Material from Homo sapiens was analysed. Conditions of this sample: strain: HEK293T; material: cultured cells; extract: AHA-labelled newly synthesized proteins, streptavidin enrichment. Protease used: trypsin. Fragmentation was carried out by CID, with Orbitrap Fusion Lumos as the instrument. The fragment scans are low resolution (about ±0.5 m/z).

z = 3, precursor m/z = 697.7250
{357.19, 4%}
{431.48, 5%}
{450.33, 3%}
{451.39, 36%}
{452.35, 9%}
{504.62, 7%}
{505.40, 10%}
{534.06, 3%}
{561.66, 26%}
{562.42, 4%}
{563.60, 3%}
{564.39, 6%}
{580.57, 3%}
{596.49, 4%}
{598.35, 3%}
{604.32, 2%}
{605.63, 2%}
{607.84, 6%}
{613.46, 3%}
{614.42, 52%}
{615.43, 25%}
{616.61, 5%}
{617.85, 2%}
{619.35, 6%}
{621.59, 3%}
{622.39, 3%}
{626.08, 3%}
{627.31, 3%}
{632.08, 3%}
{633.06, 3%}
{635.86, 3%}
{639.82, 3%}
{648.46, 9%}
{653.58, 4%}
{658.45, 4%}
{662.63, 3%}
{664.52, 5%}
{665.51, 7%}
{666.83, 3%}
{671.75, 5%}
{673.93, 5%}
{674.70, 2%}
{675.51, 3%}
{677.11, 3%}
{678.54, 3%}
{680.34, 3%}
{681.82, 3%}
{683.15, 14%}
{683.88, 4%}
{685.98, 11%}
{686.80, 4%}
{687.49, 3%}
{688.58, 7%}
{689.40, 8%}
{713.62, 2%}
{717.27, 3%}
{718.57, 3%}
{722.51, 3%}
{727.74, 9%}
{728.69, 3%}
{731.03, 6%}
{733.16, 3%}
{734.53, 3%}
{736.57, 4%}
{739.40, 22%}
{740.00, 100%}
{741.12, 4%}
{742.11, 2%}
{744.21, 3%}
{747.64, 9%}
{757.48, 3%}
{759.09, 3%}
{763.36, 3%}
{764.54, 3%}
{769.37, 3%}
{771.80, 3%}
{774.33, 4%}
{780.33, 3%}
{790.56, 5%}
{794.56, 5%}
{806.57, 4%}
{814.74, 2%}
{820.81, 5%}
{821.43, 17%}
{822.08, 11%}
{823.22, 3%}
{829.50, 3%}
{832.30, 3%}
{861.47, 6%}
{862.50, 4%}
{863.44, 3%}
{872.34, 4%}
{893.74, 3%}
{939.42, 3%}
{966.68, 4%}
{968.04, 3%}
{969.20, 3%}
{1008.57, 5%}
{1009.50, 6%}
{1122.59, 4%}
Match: (tmtpro)-EQLDAFIDQLYK(tmtpro)
Confidence: almost certain, 99%
Modified residues: a TMTpro tag on the N-terminus and a TMTpro tag on K12
Calculated monoisotopic mass: 2090.1545 Da
Precursor error: -0.6 ppm
Cleavages seen: 8 of 11
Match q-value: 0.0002
Residues whose order the peaks leave open: E1-L3, D8-Q9
Ions assigned: y1 = 451.39 | y1 M+1 = 452.35 | b7 2+ = 561.66 | y2 = 614.42 | y2 M+1 = 615.43 | b3 = 675.51 | b9 2+ = 683.15 | y3 = 727.74 | y3 M+1 = 728.69 | b10 2+ = 739.40 | b4 = 790.56 | b5 = 861.47 | b5 M+1 = 862.50 | b6 = 1008.57